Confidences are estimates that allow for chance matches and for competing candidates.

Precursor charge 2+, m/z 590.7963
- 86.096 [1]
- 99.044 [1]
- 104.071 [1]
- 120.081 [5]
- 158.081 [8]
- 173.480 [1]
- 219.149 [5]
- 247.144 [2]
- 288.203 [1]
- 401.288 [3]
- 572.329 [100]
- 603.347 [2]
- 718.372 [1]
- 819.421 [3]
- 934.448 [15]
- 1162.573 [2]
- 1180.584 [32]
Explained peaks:
288.203	y2 +RL
401.288	y3 +I
603.347	y5 +SD
718.372	y6 +D
819.421	y7 +T
934.448	y8 +D
247.144	b2 +FV
219.149	a2
1180.584	p
86.096	immonium L/I
120.081	immonium F
Peptide matches:
* FVDTDSDIRL - secure, 99%
Monoisotopic mass: 1179.5772 Da
Explained intensity: 39%
Bond coverage: 6 of 9
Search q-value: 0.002
Species: Homo sapiens
Observed mass: 1179.578 Da

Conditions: The sample material stems from Homo sapiens. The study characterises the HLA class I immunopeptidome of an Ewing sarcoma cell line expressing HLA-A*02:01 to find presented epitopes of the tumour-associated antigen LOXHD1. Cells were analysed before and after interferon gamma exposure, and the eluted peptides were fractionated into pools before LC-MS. Conditions of this sample: run type: fraction series; strain: SK-N-MC expressing HLA-A*02:01; material: cells; health: Ewing sarcoma; treatment: untreated; extract: HLA class I peptides (bb7.2 immunoprecipitation); fraction: 1. Digestion enzyme: none used. Instrument used: Orbitrap Fusion.